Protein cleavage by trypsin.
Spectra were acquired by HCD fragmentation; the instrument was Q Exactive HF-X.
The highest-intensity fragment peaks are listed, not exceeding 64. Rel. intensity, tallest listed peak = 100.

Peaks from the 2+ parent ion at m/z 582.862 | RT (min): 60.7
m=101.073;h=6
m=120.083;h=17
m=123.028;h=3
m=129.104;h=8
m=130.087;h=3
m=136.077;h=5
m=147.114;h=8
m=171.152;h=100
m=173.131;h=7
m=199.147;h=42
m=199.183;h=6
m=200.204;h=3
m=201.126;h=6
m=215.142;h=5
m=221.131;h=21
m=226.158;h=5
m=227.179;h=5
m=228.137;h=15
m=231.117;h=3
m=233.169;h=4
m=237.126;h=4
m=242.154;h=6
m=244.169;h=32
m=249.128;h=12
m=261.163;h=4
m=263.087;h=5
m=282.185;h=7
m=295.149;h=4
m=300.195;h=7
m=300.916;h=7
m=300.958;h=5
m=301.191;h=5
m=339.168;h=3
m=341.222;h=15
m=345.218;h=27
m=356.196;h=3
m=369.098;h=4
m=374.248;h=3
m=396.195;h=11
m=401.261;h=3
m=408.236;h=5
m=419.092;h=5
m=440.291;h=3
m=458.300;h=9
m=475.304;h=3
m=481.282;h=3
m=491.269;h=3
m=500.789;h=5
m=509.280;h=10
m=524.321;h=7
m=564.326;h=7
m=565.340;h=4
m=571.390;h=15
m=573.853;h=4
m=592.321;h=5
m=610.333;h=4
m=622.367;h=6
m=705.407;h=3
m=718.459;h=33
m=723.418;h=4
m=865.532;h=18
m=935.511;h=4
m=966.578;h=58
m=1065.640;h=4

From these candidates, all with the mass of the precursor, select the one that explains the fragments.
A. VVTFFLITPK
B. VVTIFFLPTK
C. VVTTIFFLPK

Answer A: VVTFFLITPK. Looking at matched b and y ions, we get 11 for A, 8 for B and 7 for C.

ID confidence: 99%
Identified fragments: {"a2+": 171.152, "y8+": 966.578, "b2+": 199.147, "y6+": 718.459, "y2+": 244.169, "y3+": 345.218, "int(TF-CO)": 221.131, "y7+": 865.532, "imm. F": 120.083, "y5+": 571.390, "int(TF)": 249.128, "int(TFF)": 396.195, "int(TFFL)": 509.280, "y4+": 458.300, "y1-H2O+": 129.104, "y1+": 147.114, "b3+": 300.195, "b3-H2O+": 282.185, "y9-H2O++": 524.321, "int(VT-CO)": 173.131, "int(LI-CO)": 199.183, "int(VT)": 201.126, "int(IT)": 215.142, "y2-H2O+": 226.158, "int(FFL)": 408.236, "int(LI)": 227.179, "int(FL)": 261.163, "y9+": 1065.640, "int(FF)": 295.149, "int(FL-CO)": 233.169, "parent-H2O++": 573.853, "y1-NH3+": 130.087, "int(TF-H2O)": 231.117, "y4-H2O+": 440.291, "int(FLI)": 374.248}